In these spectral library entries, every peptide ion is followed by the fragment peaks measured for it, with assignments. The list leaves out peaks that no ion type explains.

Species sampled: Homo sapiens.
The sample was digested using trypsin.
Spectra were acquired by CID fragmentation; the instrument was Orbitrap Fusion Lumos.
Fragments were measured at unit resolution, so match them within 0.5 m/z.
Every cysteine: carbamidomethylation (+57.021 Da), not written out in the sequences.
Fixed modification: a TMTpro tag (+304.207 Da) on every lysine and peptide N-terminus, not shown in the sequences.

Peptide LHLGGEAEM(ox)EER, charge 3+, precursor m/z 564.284
```
(304.2, 10) [y2]
(418.4, 9) [b1]
(433.4, 27) [y3]
(456.4, 20) [b6 2+]
(555.5, 100) [b2]
(558.3, 89) [precursor-H2O 3+]
(1023.5, 15) [y9]
```
Est. probability: 99%

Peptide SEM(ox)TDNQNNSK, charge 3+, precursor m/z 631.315
```
(448.0, 15) [y5 2+]
(451.5, 44) [y1]
(452.5, 9) [y1 M+1]
(504.8, 8) [y6 2+]
(538.4, 34) [y2]
(539.2, 13) [y2 M+1]
(564.1, 54) [b7 2+]
(613.3, 65) [y8 2+]
(625.6, 100) [precursor-H2O 3+]
(652.4, 27) [y3]
(653.5, 5) [y3 M+1]
(712.5, 15) [b10-H2O 2+]
(721.6, 73) [b10 2+]
(766.5, 17) [y4]
(884.4, 8) [b5]
(998.5, 8) [b6]
(999.4, 4) [b6 M+1]
(1126.4, 8) [b7]
(1127.4, 5) [b7 M+1]
```
Est. probability: 99%

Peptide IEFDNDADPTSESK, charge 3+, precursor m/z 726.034
```
(418.3, 9) [b1]
(451.4, 62) [y1]
(452.3, 9) [y1 M+1]
(476.8, 70) [y6 2+]
(538.4, 100) [y2]
(539.3, 10) [y2 M+1]
(667.4, 12) [y3]
(754.6, 21) [y4]
(810.9, 69) [b12-H2O 2+]
(855.5, 11) [y5]
(863.4, 56) [b13 2+]
(952.7, 16) [y6]
(1038.5, 11) [b6]
(1109.7, 38) [b7]
(1224.6, 79) [b8]
(1225.5, 14) [b8 M+1]
```
Est. probability: 99%